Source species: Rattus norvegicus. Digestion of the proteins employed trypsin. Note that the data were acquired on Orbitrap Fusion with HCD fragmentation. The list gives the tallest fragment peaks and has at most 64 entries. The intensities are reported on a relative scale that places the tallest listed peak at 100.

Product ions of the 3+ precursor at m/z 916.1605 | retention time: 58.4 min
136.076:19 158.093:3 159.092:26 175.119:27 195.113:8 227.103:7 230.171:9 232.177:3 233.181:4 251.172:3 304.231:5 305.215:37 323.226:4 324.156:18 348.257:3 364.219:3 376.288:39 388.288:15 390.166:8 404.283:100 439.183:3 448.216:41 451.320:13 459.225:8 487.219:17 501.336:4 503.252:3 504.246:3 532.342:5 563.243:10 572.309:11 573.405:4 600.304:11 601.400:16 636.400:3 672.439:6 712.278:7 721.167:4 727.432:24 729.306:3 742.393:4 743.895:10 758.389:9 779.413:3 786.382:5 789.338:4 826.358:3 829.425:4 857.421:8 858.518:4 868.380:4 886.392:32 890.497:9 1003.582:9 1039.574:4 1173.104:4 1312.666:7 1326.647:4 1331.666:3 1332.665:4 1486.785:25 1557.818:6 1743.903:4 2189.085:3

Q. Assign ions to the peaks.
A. 175.119 is y1, 448.216 is y4, 563.243 is y5, 789.338 is y7, 886.392 is y8, 1486.785 is y11, 743.895 is y11++, 1557.818 is y12, 779.413 is y12++, 1743.903 is y13, 404.283 is b1, 501.336 is b2, 727.432 is b4, 890.497 is b5, 1003.582 is b6, 158.093 is y1-NH3, 868.380 is y8-H2O, 376.288 is a1, 195.113 is internal PP, 227.103 is internal PE, 324.156 is internal PPE, 390.166 is internal PEY, 439.183 is internal PPED, 487.219 is internal PPEY, 503.252 is internal PEYL, 600.304 is internal PPEYL, 601.400 is internal PAK[TMTpro], 672.439 is internal APAK[TMTpro], 786.382 is internal PPEYLW, 136.076 is immonium Y, 159.092 is immonium W, 305.215 is tag ion

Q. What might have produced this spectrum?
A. [TMTpro]-VPPEYLWAPAK[TMTpro]PPEDASDR
Certainty: very high, 99%

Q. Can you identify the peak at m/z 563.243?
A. m/z 563.243 is assigned as y5, that is, the last 5 residues (DASDR), charge 1+.

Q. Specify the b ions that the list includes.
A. b1, b2, b4, b5 and b6.

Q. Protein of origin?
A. Selenoprotein M (Selenom, A0A0G2JZZ4), residues 123 to 141; it is shared, with other genes numbering 1.

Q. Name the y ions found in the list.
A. y1, y4, y5, y7, y8, y11, y12 and y13.